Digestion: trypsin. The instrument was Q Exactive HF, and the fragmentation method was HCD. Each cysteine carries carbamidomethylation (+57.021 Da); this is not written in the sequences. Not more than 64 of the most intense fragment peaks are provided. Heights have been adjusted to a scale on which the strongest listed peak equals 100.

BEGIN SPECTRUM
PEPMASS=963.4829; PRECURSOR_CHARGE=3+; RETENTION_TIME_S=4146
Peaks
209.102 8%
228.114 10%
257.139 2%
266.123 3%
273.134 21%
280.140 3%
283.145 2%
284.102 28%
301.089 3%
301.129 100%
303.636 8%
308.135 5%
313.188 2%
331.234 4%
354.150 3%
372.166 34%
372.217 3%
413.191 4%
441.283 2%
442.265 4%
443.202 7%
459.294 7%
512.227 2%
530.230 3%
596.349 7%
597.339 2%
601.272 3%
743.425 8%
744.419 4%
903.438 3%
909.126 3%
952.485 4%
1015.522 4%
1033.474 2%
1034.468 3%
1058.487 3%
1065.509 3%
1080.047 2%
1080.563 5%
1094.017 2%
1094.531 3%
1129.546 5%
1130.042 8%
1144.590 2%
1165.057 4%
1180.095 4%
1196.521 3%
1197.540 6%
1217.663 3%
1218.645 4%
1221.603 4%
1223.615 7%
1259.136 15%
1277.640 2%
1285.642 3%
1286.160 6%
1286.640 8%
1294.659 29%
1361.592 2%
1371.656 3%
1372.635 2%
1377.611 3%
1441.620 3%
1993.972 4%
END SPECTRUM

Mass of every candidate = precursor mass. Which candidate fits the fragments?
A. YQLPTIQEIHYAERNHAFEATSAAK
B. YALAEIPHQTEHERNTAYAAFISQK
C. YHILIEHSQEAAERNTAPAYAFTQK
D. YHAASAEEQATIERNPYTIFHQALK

Choice D, YHAASAEEQATIERNPYTIFHQALK. Totals of matched b and y ions: 2 for A, 2 for B, 3 for C and 19 for D.

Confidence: 99%
Fragment assignments:
209.10 → internal-HA
266.12 → internal-HQ
273.13 → a2
280.14 → internal-HAA
301.13 → b2
313.19 → internal-QAL
331.23 → y3
354.15 → b3-H2O
372.17 → b3
372.22 → y6^2
413.19 → internal-FHQ
441.28 → y4-H2O
442.27 → y4-NH3
443.20 → b4
459.29 → y4
512.23 → b5-H2O
530.23 → b5
596.35 → y5
601.27 → b6
743.43 → y6
744.42 → y12^2
909.13 → y24^3
1080.05 → y18^2
1144.59 → y19^2
1180.10 → y20^2
1217.66 → y10
1223.62 → y21^2
1259.14 → y22^2
1285.64 → y23-H2O^2
1286.16 → y23-NH3^2
1294.66 → y23^2
1371.66 → b24^2